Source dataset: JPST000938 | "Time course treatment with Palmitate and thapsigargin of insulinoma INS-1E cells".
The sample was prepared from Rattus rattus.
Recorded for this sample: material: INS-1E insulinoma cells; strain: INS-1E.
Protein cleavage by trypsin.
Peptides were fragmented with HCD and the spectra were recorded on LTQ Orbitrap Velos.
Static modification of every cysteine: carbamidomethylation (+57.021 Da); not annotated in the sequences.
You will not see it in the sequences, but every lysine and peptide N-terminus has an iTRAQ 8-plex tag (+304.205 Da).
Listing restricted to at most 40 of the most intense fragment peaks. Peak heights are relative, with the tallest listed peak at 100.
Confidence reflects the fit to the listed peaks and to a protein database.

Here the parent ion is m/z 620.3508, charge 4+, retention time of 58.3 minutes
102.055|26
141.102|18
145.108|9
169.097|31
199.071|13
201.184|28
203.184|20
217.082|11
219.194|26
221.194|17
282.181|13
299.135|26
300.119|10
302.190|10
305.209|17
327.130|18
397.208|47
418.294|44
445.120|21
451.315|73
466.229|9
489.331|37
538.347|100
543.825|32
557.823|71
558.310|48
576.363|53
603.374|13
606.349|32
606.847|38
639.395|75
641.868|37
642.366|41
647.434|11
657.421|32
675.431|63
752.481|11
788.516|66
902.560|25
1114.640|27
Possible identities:
1. LASVLNT[Dehydrated]EPALDSELTSK, fair, 65%
2. LASVLNTE[Dehydrated]PALDSELTSK, speculative, 20%
Localization is not certain.
Neutral mass: 2477.374 Da
What each peak is (top candidate):
| m/z | ion |
|---|---|
| 451.315 | y1 |
| 538.347 | y2 |
| 639.395 | y3 |
| 752.481 | y4 |
| 418.294 | b1 |
| 489.331 | b2 |
| 576.363 | b3 |
| 675.431 | b4 |
| 788.516 | b5 |
| 902.560 | b6 |
| 1114.640 | b8 |
| 657.421 | b4-H2O |
| 647.434 | a4 |
| 141.102 | int(PA-CO) |
| 169.097 | int(PA) |
| 199.071 | int(SE-H2O) |
| 217.082 | int(SE) |
| 282.181 | int(PAL) |
| 327.130 | int(NT[Dehydrated]E) |
| 397.208 | int(PALD) |
| 102.055 | immonium E |
| 305.209 | tag ion |